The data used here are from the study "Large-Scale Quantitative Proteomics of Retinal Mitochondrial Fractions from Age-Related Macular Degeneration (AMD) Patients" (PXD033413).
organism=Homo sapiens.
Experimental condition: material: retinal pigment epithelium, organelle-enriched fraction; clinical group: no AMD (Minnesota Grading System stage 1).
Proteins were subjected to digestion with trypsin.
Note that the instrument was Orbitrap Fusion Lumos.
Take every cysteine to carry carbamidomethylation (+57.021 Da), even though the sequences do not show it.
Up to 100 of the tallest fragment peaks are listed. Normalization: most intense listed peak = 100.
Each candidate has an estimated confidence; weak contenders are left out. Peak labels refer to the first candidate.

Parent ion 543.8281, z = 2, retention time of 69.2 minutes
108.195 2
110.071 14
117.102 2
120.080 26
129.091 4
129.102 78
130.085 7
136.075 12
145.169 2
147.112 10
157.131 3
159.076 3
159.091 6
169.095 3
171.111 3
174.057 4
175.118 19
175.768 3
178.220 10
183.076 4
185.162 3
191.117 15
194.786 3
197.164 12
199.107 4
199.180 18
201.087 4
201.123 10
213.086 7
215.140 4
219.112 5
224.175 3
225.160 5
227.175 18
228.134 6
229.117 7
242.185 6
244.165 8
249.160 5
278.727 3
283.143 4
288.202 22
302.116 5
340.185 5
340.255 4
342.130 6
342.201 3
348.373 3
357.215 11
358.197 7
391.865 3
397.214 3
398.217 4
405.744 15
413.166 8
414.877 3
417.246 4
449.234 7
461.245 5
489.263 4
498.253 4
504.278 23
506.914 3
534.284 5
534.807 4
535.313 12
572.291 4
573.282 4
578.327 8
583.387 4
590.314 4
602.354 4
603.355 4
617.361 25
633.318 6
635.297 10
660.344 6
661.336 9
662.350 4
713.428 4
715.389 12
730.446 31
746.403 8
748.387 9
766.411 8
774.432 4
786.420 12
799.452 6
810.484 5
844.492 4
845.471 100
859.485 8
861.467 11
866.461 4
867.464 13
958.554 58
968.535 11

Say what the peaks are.
y1 at 175.118 | y2 at 288.202 | y3 at 417.246 | y4 at 504.278 | y5 at 617.361 | y6 at 730.446 | y7 at 845.471 | y8 at 958.554 | b2 at 242.185 | b3 at 357.215 | b5 at 583.387 | b7 at 799.452 | y6-NH3 at 713.428 | b2-H2O at 224.175 | b2-NH3 at 225.160 | b3-NH3 at 340.185 | parent-NH3++ at 535.313 | LDL internal at 342.201

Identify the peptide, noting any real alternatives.
KLDLISELR - very high

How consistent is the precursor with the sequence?
Error in ppm: -2.6 (calculated m/z 543.8295).